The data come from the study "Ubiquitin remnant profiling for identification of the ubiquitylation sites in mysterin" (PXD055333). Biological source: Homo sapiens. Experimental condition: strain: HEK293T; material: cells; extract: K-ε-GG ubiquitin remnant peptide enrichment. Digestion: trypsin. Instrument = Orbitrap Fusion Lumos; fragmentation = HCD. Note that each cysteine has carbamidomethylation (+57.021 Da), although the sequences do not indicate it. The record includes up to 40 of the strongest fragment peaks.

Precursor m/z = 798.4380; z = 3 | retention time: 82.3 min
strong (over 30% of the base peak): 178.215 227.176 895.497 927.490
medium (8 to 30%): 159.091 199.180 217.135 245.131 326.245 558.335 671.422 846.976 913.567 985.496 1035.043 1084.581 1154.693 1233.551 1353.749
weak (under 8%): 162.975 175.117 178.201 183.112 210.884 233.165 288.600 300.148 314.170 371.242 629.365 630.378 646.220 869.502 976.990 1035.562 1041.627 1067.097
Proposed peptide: LLVVDPETDEQLQK(gg)LGVQVR 90%
Modified residues: a diglycine remnant of ubiquitin on K14
Chemical formula: C104H177N29O35
Matched intensity: 35%
Bond coverage: 9 of 19
Residues whose order the peaks leave open: V4-D5, P6-Q11, G16-V19
Identified fragments:
y15^2: 927.490
b2: 227.176
a2: 199.180
y5: 558.335
b3: 326.245
y7: 913.567
y6: 671.422
y9: 1154.693
y8: 1041.627
y1: 175.117
int. VVD: 314.170